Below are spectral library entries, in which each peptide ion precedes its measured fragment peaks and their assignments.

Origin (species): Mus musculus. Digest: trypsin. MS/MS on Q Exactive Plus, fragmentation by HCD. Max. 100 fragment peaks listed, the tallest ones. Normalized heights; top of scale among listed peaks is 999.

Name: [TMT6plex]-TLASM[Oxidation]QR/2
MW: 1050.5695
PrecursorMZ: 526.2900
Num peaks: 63
101.07 17 immonium Q
110.07 11
112.09 14 immonium R-NH3
115.09 11
116.07 19
153.06 11
154.06 13
158.09 35 y1-NH3
173.15 13
175.12 138 y1
176.16 14
188.16 15
212.10 12
226.12 12
230.17 122 cleaved tag
247.20 20
248.18 24
268.14 13
269.12 18 y4²⁺
279.16 18
286.15 41 y2-NH3
287.19 14
292.07 18
303.18 34 y2
303.22 31 a1
320.07 52
331.22 59 b1
334.20 10
352.16 16
358.18 13
360.20 59
369.19 10
406.11 14
416.31 34 a2
429.77 14
430.20 17
444.30 57 b2
451.76 90
455.20 18
465.78 17
466.30 18
472.28 37
473.24 13 y4-CH4SO
485.29 35
494.29 999 precursor-CH4SO²⁺
515.34 89 b3
517.28 12 precursor-H2O²⁺
518.78 26
520.24 14
532.36 16
544.28 22 y5-CH4SO
574.37 36 a4
584.36 27 b4-H2O
602.37 84 b4
657.37 34 y6-CH4SO
685.40 37 b5-CH4SO
758.41 39
813.46 12 b6-CH4SO
829.45 51
830.45 88
832.46 71
894.45 11
896.46 11
Est. probability: 99%

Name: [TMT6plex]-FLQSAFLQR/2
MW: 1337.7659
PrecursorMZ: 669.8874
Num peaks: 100
101.07 33 immonium Q
108.04 21
109.08 61
110.07 161
112.09 51 immonium R-NH3
115.09 33
116.07 65
120.08 281 immonium F
136.08 46
147.05 34
154.06 25
157.11 44 y1-H2O
158.09 141 y1-NH3
159.09 44
173.15 41
175.12 675 y1
175.16 28
176.16 56
186.15 50
188.16 91
201.10 35
226.12 22
230.17 999 cleaved tag
233.16 33
242.15 91
248.18 217
252.10 26
255.14 22
261.16 25
268.14 49
269.12 39
272.17 20
286.15 74 y2-NH3
288.20 32
301.24 37
303.18 31 y2
306.14 39 internal SAF
315.26 27
328.20 20
329.24 42
343.25 51
344.20 49
345.22 372
349.24 185 a1
350.19 49
366.19 22
370.22 35
376.27 31
377.24 260 b1
379.72 51
382.21 56
399.23 27 y3-NH3
410.23 31
416.26 30 y3
434.26 32
442.32 44
443.22 24
460.25 54
462.33 38 a2
489.29 31
490.32 122 b2
505.30 53
529.27 27
555.40 23
563.33 20 y4
578.97 23
590.38 25 a3
602.37 66
618.38 113 b3
634.36 24 y5
636.90 24
637.40 30
637.90 130
638.38 126
640.36 34
660.88 24 precursor-H2O²⁺
661.38 41 precursor-NH3²⁺
666.33 28
687.40 49 b4-H2O
705.41 108 b4
721.40 76 y6
748.45 42 a5
753.45 25
758.43 44 b5-H2O
776.45 186 b5
781.44 72
849.45 83 y7
895.52 36 a6
923.51 159 b6
962.54 122 y8
995.53 75
1030.54 21
1036.60 37 b7
1052.56 21
1109.60 59
1119.66 26
1164.63 28
1167.61 23
1180.64 92
1181.64 214
Est. probability: 99%

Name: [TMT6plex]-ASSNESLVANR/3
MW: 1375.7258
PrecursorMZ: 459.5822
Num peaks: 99
102.06 437 immonium E
110.07 111
111.06 27
112.09 96 immonium R-NH3
113.07 31
115.05 42
115.09 75
116.07 85
136.04 97
136.08 145
137.06 21
143.12 31 internal VA-CO
153.07 24
154.05 40
155.12 29
156.08 24
157.07 86
158.09 291 y1-NH3
171.11 129 internal VA
173.13 254 internal SL-CO
173.15 22
175.12 789 y1
176.16 94
181.06 78
184.07 39 internal SN-H2O
185.06 105
185.16 124 internal LV-CO
186.09 75 internal AN
188.16 40
199.07 72
201.12 98 internal SL
202.08 28 internal SN
211.12 26
212.10 82
213.09 27
213.16 41 internal LV
220.13 113
230.14 31 y4²⁺
230.17 659 cleaved tag
236.71 25
238.08 45
247.20 39
248.18 40
255.11 194
262.18 39
263.19 42
268.09 35
272.13 337 y2-NH3
273.21 156 a1
278.08 92
285.15 207
286.10 26
289.16 134 y2
296.09 29
300.19 37 internal SLV
301.21 413 b1
308.14 26
325.16 31
326.15 168
328.16 33
342.16 42
343.17 169 y3-NH3
360.20 999 y3
360.24 81 a2
362.68 97
367.67 79
370.23 76 b2-H2O
376.27 131
376.67 86
385.19 25
385.68 110
388.24 568 b2
394.19 71
413.28 33
442.24 86 y4-NH3
447.28 174 a3
457.26 279 b3-H2O
463.31 33
474.29 30
475.27 389 b3
480.26 61
492.30 97
543.30 80
544.29 44
561.32 205 a4
571.30 71 b4-H2O
572.35 429 y5
583.93 62
583.97 43
589.31 883 b4
601.32 36
659.38 391 y6
690.36 169 a5
718.35 454 b5
760.36 105
770.35 81
777.39 30 a6
787.38 355 b6-H2O
805.39 229 b6
Est. probability: 99%

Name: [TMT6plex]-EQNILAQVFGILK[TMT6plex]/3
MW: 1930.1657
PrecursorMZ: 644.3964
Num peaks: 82
101.07 138 immonium Q
105.07 27
107.05 21
107.97 31
109.06 21
109.08 21
110.07 385
114.12 22
116.13 22
120.08 527 immonium F
121.10 22
123.04 33
132.99 29
136.08 175
143.12 28
149.10 25
158.96 108
159.09 24
164.92 44
169.13 29
175.12 38
176.16 38
183.11 32
185.13 106 internal LA
188.16 41
197.13 26
200.10 194 internal AQ
200.14 84 internal NI-CO
205.10 25 internal FG
219.15 41 internal VF-CO
228.13 48 internal NI
230.17 735 cleaved tag
235.13 25
244.15 137
247.14 28 internal VF
248.18 308
255.16 49
267.12 27
273.21 32
301.16 116
306.21 29
313.19 85 internal LAQ
315.18 47
315.26 32
318.18 41 internal FGI
325.16 111
328.91 27
331.22 27 a1
335.19 27
339.18 33
343.25 46
343.71 250
353.17 26
357.70 423
359.21 129 b1
359.25 27 y1-NH3
376.28 999 y1
389.26 145
414.24 319
431.29 152
444.30 34
449.76 176
487.27 148 b2
489.36 779 y2
498.35 104
509.34 153
525.33 41
563.33 36
573.32 40 a3
578.39 165
601.31 817 b3
602.44 144 y3
610.44 153
626.43 40
659.46 543 y4
672.34 31
686.40 179 a4
714.40 977 b4
806.53 337 y5
827.48 367 b5
898.52 346 b6
1026.58 246 b7
Est. probability: 99%